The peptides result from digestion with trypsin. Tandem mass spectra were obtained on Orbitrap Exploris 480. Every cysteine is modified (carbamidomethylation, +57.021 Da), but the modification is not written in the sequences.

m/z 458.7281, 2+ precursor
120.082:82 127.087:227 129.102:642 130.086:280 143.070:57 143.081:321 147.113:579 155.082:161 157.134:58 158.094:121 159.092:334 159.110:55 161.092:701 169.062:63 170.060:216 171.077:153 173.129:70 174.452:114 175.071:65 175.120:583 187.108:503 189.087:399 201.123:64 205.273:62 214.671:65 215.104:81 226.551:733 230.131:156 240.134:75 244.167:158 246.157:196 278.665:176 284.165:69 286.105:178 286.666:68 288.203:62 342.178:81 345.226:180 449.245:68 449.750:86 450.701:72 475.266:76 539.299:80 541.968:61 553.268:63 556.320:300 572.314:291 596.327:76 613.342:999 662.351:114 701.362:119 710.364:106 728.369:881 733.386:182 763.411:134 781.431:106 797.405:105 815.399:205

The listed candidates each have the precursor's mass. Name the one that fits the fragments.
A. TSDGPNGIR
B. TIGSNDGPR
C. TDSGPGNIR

Selected: A, TSDGPNGIR.

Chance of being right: 99%
Peak assignments: [(127.087, "internal GP-CO"), (155.082, "internal GP"), (158.094, "y1-NH3"), (161.092, "a2"), (171.077, "b2-H2O"), (175.120, "y1"), (189.087, "b2"), (278.665, "y5++"), (286.105, "b3-H2O"), (288.203, "y2"), (345.226, "y3"), (539.299, "y5-NH3"), (556.320, "y5"), (613.342, "y6"), (710.364, "y7-H2O"), (728.369, "y7"), (815.399, "y8")]